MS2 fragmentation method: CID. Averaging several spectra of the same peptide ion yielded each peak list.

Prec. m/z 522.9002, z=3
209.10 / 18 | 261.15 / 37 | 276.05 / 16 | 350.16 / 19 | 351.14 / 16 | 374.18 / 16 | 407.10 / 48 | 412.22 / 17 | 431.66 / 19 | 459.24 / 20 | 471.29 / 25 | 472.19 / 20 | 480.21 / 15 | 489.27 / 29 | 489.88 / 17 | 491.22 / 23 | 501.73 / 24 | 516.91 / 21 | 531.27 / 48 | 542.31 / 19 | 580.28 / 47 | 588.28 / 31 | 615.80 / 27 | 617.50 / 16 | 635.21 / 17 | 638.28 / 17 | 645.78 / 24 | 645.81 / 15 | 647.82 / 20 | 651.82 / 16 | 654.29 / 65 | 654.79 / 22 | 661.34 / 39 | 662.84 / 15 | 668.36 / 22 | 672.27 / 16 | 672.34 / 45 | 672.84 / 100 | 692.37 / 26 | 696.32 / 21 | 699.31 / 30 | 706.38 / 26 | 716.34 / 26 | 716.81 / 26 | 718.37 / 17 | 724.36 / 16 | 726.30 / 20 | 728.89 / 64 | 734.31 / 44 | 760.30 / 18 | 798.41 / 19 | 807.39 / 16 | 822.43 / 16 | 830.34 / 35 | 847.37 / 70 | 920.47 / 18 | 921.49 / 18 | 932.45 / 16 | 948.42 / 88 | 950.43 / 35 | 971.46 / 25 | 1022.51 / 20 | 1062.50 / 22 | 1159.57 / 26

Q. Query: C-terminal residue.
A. The residue is arginine (R).

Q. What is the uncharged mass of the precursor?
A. The value is 1565.679 Da, the product of (m/z − 1.00728) and 3.

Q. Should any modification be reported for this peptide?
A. Yes, this peptide carries carbamidomethylation on C2 and deamidation on N3.

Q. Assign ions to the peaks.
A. [(459.24, "y3"), (588.28, "y4"), (716.34, "y5"), (847.37, "y6"), (948.42, "y7"), (531.27, "y8++"), (654.29, "y10++"), (734.31, "y11++"), (489.88, "y11+++"), (699.31, "y5-NH3"), (350.16, "y5-NH3++"), (830.34, "y6-NH3"), (645.78, "y10-NH3++"), (407.10, "int(C[Carbamidomethyl]N[Deamidated]M)"), (654.79, "y10++ isotope")]

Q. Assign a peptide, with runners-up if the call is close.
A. VC[Carbamidomethyl]N[Deamidated]MLTMQEFHR
Probability correct: 0.99
Runners-up: none found